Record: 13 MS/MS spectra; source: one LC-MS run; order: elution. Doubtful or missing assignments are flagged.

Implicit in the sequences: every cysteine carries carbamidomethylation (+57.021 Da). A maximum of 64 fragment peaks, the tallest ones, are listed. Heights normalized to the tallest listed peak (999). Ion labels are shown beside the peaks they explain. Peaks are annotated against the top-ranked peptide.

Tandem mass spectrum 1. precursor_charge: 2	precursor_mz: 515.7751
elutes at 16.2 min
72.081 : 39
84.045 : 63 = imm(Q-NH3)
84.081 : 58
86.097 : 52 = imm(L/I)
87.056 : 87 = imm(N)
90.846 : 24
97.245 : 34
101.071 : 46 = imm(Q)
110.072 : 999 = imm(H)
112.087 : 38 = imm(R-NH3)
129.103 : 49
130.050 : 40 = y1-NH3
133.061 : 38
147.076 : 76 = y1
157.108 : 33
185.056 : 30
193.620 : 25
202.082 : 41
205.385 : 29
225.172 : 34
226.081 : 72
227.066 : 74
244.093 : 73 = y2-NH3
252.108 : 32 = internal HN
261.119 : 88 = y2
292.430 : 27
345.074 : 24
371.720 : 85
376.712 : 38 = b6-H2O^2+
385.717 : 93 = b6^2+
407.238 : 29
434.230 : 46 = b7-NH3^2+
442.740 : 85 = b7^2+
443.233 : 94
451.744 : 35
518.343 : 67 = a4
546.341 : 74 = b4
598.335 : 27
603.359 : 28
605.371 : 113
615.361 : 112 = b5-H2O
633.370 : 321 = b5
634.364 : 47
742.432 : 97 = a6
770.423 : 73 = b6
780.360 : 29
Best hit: RLYLSHNQ
Confidence in the match: 0.95
Other possibilities: n/a
Calculated mass: 1029.5356 Da
Bond coverage: 4 of 7
Specificity: one end was not made by the enzyme
Order not fixed by the main ion series: R1-L4

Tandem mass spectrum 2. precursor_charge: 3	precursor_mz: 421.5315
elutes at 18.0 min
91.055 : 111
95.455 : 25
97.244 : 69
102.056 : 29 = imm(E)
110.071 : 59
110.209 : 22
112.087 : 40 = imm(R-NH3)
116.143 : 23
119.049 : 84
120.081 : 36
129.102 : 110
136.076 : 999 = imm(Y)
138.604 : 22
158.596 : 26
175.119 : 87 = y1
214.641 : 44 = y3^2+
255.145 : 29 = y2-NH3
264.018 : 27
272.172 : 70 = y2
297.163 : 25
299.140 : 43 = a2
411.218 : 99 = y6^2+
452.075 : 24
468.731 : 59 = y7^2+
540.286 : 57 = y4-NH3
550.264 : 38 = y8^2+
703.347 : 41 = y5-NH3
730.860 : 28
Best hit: YYDTYERPR
Confidence in the match: 0.99
Other possibilities: n/a
Calculated mass: 1261.5728 Da
Bond coverage: 6 of 8
Specificity: one end was not made by the enzyme
Order not fixed by the main ion series: T4-E6

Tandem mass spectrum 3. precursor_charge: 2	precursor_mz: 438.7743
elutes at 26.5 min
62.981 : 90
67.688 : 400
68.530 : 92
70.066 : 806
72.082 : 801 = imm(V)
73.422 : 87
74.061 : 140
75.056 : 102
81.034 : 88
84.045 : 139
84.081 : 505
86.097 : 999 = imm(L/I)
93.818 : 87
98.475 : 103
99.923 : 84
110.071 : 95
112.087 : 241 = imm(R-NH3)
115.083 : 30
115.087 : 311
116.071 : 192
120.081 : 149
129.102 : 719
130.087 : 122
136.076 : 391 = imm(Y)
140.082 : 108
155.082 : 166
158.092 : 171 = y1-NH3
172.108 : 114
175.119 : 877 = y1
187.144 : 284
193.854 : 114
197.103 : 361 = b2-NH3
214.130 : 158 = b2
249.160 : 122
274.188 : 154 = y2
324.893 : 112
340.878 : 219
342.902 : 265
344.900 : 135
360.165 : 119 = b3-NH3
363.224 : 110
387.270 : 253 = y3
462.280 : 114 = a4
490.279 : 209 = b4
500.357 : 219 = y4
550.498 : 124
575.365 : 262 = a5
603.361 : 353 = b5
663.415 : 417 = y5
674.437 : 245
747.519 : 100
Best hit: GRYLLVR
Confidence in the match: 0.99
Other possibilities: n/a
Calculated mass: 875.5341 Da
Bond coverage: 5 of 6
Specificity: one end was not made by the enzyme
Order not fixed by the main ion series: G1-R2

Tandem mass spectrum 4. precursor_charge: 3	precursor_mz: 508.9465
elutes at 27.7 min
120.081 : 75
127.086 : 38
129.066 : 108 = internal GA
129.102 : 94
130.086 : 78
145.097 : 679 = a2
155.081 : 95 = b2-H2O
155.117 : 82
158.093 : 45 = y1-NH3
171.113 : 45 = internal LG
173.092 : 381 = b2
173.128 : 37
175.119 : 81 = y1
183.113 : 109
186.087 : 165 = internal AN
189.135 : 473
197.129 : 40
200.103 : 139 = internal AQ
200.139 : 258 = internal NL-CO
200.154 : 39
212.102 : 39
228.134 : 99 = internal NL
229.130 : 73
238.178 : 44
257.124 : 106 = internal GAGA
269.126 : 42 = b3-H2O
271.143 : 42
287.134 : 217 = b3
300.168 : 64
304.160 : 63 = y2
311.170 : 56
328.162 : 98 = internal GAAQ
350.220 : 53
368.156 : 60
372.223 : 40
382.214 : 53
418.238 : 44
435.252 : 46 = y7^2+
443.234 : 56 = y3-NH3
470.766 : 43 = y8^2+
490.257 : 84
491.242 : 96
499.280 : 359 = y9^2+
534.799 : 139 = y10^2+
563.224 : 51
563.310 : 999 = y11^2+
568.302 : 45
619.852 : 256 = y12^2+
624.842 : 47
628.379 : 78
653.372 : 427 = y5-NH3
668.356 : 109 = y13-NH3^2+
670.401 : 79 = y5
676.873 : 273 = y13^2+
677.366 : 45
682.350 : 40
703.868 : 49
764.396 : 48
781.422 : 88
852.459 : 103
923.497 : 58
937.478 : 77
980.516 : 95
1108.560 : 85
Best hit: TANLGAGAAQPLRD(+14.02)R
Confidence in the match: 0.60
Other possibilities: TANLGAGAAQPLR(+14.02)DR (0.15); TANLGAGAAQPLRDR(+14.02) (0.15)
The doubt is over which residue is modified.

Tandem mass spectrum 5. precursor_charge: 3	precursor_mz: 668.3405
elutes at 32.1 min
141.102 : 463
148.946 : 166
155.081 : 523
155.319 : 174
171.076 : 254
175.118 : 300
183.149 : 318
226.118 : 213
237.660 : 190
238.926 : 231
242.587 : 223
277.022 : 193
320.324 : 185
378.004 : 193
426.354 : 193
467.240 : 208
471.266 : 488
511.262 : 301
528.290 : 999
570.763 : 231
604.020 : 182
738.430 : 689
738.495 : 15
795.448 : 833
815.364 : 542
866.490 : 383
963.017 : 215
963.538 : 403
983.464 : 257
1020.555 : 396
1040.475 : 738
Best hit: unassigned

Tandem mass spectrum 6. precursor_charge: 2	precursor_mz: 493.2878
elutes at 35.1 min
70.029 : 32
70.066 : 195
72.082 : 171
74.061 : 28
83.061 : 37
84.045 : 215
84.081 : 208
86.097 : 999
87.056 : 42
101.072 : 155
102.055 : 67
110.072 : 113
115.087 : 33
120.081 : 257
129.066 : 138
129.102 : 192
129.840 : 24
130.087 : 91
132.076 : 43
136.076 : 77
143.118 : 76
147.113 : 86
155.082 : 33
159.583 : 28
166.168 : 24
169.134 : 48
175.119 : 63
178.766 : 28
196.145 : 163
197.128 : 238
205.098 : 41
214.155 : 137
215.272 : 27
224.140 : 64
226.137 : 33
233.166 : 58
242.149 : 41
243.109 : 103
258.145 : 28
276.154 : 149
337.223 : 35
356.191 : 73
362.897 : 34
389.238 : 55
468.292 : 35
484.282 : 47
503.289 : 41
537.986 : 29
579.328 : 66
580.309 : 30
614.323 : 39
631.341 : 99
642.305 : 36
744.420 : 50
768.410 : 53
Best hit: no reliable match

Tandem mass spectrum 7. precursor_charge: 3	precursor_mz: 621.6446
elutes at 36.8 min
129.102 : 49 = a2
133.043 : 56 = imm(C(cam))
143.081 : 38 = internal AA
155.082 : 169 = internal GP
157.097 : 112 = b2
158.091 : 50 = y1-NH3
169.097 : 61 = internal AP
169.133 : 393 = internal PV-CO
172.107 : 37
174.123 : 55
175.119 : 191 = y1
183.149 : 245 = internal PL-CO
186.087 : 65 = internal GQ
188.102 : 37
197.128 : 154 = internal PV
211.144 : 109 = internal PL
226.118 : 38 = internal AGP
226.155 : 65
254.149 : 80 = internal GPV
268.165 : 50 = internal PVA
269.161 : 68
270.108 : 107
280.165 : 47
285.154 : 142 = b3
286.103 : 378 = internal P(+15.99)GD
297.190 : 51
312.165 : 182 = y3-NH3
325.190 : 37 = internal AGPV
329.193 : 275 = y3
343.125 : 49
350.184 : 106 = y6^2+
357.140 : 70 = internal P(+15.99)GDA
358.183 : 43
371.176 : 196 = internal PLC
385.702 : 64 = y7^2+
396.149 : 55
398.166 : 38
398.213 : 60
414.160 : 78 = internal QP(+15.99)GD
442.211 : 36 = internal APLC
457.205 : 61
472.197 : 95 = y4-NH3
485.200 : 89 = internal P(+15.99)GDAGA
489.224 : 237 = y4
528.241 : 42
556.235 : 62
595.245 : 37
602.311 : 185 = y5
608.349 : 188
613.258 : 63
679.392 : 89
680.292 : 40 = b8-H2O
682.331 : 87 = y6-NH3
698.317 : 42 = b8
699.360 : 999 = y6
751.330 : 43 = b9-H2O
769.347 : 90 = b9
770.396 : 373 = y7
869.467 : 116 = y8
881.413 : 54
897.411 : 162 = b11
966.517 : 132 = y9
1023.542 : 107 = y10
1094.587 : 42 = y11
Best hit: VGQP(+15.99)GDAGAAGPVAPLCPGR
Confidence in the match: 0.70
Other possibilities: other (0.30)

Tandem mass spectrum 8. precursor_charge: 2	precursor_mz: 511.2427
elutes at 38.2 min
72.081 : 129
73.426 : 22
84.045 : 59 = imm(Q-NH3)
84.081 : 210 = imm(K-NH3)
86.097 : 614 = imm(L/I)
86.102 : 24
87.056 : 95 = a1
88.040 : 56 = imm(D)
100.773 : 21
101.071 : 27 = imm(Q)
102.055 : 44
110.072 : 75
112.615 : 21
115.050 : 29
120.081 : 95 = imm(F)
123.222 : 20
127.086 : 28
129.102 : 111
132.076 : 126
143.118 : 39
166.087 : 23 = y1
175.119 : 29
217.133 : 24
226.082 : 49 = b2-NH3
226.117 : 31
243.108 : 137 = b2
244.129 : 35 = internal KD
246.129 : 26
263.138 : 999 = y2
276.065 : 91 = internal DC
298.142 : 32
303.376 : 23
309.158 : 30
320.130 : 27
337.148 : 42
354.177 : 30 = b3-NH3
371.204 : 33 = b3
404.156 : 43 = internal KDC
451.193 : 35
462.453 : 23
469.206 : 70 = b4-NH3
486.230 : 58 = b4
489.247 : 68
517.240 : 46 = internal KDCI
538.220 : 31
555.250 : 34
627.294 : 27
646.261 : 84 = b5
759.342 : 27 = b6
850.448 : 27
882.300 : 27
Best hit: NQKDCIPF
Confidence in the match: 0.99
Other possibilities: n/a
Calculated mass: 1020.4699 Da
Bond coverage: 6 of 7
Specificity: one end was not made by the enzyme
Order not fixed by the main ion series: N1-Q2

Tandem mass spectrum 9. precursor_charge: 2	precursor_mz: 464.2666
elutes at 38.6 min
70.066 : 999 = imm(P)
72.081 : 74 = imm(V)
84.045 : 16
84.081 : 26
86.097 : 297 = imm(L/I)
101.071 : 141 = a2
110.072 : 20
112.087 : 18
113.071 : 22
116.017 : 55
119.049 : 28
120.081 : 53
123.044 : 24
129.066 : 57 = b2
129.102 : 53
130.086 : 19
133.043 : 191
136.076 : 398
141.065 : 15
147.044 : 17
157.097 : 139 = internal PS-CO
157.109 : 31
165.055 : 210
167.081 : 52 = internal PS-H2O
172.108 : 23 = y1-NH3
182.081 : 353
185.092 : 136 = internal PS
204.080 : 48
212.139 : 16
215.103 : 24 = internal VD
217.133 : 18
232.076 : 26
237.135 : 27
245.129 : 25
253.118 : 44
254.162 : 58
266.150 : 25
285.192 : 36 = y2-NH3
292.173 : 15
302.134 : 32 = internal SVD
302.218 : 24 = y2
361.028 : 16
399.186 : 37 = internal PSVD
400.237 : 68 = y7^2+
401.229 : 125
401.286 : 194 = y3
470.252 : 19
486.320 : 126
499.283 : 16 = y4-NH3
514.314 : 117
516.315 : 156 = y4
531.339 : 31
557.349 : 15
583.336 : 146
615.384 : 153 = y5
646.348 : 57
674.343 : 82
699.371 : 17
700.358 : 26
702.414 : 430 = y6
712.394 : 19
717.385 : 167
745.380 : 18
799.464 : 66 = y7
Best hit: GAPSVDVLR(+14.02)
Confidence in the match: 0.90
Other possibilities: n/a
Calculated mass: 926.5185 Da
Bond coverage: 6 of 8
Order not fixed by the main ion series: G1-A2, L8-R9

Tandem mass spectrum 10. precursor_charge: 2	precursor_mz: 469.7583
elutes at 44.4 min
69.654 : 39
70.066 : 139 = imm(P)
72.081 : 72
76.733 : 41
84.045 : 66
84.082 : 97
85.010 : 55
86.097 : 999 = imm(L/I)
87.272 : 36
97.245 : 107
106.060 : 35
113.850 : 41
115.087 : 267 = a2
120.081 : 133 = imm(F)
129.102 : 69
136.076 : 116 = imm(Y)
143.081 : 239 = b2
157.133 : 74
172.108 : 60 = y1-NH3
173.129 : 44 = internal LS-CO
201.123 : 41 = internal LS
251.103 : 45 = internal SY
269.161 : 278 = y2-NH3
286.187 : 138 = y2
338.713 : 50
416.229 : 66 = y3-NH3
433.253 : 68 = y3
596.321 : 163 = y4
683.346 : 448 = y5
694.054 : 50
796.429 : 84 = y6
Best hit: AALSYFPR(+14.02)
Confidence in the match: 0.90
Other possibilities: n/a
Calculated mass: 937.5022 Da
Bond coverage: 5 of 7
Order not fixed by the main ion series: P7-R8

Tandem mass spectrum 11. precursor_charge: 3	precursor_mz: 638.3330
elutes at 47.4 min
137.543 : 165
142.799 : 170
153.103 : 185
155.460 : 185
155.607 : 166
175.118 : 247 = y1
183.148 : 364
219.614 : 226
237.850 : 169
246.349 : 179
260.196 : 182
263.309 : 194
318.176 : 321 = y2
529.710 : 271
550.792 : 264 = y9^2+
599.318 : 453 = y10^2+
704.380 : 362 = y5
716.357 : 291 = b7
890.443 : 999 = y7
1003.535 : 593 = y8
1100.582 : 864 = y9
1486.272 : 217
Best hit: GSKENLSPPLGECLLE(+14.02)R
Confidence in the match: 0.40
Other possibilities: other (0.60)

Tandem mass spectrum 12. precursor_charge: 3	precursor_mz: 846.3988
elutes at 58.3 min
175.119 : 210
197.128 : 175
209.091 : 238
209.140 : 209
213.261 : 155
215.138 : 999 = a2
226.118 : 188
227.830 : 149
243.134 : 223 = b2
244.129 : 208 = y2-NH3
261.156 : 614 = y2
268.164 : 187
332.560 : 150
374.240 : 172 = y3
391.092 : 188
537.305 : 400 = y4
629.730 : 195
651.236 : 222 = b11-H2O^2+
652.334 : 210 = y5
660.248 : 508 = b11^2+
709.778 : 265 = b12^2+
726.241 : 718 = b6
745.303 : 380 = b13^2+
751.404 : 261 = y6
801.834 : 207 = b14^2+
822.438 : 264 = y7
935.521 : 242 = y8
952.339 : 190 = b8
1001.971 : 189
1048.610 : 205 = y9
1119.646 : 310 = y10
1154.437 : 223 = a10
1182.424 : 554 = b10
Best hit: ELACDDPETEHVALIAVDYLNK plus a sodium ion in place of a proton (+21.982 Da), site not determined
Confidence in the match: 0.90
Other possibilities: n/a

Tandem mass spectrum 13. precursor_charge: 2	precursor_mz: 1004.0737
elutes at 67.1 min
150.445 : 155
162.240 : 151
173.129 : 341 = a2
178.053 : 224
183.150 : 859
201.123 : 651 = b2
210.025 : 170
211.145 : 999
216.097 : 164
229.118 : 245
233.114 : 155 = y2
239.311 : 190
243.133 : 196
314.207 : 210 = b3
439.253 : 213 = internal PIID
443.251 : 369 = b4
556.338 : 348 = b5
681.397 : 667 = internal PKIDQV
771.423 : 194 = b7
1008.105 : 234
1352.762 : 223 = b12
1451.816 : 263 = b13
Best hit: TVIEINTPKIDQVPIIDV
Confidence in the match: 0.90
Other possibilities: n/a
Calculated mass: 2006.1300 Da
Bond coverage: 8 of 17
Specificity: one end was not made by the enzyme
Order not fixed by the main ion series: T1-V2, N6-T7, P8-Q12, P14-I16, D17-V18

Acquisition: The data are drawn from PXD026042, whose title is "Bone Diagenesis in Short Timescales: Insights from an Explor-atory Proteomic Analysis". Species of origin: Rattus rattus. Exploratory bottom-up proteomics of rat limb bones to see how post-mortem conditions affect bone protein decay over short forensic timescales. Whole carcasses and excised fleshed limbs were exposed on a plastic surface, and defleshed bones were buried in soil. Samples were retrieved at intervals over 28 weeks, with 0-week controls. Sample conditions: material: limb bone; extract: acid-insoluble guanidine hydrochloride extract. The sample was digested using trypsin. For these measurements the instrument was Q Exactive HF.